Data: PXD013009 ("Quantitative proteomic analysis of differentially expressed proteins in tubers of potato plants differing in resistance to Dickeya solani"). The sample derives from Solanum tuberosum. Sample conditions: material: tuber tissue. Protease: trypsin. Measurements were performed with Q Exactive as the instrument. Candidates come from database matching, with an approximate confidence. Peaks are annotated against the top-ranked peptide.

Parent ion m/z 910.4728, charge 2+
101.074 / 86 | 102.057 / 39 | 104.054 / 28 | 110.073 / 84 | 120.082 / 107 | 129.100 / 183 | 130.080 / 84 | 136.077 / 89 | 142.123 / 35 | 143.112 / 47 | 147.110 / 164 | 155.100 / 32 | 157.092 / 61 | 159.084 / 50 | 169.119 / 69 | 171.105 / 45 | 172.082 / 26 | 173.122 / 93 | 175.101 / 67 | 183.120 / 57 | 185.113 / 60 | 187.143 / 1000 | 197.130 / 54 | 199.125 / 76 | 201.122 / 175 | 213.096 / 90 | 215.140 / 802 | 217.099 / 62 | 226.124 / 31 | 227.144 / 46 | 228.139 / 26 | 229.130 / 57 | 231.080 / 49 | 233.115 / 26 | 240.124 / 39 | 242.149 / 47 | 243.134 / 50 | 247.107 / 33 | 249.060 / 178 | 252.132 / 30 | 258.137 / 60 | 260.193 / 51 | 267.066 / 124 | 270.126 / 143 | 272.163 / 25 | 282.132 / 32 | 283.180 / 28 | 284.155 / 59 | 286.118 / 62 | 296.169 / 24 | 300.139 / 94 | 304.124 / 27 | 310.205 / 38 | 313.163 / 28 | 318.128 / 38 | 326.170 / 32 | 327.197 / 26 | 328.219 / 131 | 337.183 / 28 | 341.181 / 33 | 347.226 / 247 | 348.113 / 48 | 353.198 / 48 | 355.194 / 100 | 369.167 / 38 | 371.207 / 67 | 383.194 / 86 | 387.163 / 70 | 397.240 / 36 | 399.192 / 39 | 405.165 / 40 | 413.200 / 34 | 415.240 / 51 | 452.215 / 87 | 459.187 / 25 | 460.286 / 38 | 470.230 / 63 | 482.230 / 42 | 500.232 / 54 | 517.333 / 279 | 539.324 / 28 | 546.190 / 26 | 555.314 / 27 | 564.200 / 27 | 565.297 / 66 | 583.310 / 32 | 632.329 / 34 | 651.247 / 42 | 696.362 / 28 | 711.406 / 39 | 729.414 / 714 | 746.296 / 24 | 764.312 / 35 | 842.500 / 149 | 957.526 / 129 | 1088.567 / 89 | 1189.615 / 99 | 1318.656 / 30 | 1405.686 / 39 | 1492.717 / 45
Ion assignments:
104.054,imm(M)
147.110,y1+
187.143,a2+
197.130,b2-H2O+
201.122,internal-LS
215.140,b2+
260.193,y2+
318.128,internal-SET
326.170,internal-DIP
328.219,b3+
347.226,y3+
383.194,internal-IPDG
397.240,b4-H2O+
517.333,y5+
583.310,internal-PDGISI
711.406,y7-H2O+
729.414,y7+
842.500,y8+
957.526,y9+
1088.567,y10+
1189.615,y11+
1318.656,y12+
1405.686,y13+
1492.717,y14+
Best hit: TILSSETMDIPDGISIK, probability 99%
Elemental formula: C78H134N18O29S
Theoretical neutral mass: 1818.9285 Da
Error: +1.4 ppm
Protein's organism: Solanum tuberosum